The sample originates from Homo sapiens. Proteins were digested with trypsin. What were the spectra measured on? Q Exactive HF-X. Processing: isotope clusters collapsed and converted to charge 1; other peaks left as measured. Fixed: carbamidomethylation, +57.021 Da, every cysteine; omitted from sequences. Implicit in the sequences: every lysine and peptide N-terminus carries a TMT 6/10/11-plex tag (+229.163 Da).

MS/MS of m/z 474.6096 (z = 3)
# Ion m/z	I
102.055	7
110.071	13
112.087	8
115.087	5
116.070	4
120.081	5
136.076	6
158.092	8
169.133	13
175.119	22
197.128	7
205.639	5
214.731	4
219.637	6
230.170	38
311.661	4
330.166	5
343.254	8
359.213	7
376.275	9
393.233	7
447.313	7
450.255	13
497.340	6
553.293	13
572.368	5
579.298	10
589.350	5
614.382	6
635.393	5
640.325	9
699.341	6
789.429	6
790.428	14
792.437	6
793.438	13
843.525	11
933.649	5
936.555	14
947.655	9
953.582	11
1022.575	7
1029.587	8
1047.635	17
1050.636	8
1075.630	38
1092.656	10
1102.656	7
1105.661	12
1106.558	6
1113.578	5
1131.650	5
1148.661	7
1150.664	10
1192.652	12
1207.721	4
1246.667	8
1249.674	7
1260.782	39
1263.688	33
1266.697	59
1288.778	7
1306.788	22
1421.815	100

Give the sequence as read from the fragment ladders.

Precursor m/z 474.6096, charge 3+, neutral mass 1420.807 Da.

y-ion ladder, read starting at the C-terminus, from H2O plus a proton (19.018):
y(n) 330.166: +311.148 = an unresolved gap
y(n) 843.525: +513.359 = possibly K(+229.16) + R (order not shown)
y(n) 1029.587: +186.062 = possibly W, or A + D, or E + G (order not shown)
Taking the last y ion from MH+ leaves 392.23 = Y with the terminal +229.16

Here is the b series, read from the N-terminus and starting from a proton (1.007):
b1 393.233: +392.226 = Y with the terminal +229.16
b2 450.255: +57.022 = G
b3 579.298: +129.043 = E
b4 936.555: +357.257 = K(+229.16)
b5 1092.656: +156.101 = R
b7 1288.778: +196.122 = possibly P + V (order not shown)
From the last b ion up to MH+ less water: 115.03 = D

Reading, N- to C-terminus: YGEKR(196.122 Da)D (unresolved stretches are given as masses).

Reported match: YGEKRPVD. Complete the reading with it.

196.122: PV, 196.121 by calculation
Whole peptide: calculated 1420.808 Da, measured 1420.807.

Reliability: 98%
Assigned peaks: 102.055 [immonium E] | 112.087 [immonium R-NH3] | 136.076 [immonium Y] | 230.170 [whole tag] | 330.166 [y3] | 393.233 [b1] | 450.255 [b2] | 579.298 [b3] | 843.525 [y5] | 936.555 [b4] | 1029.587 [y7] | 1075.630 [b5-NH3] | 1092.656 [b5] | 1260.782 [a7] | 1288.778 [b7] | 1421.815 [prec]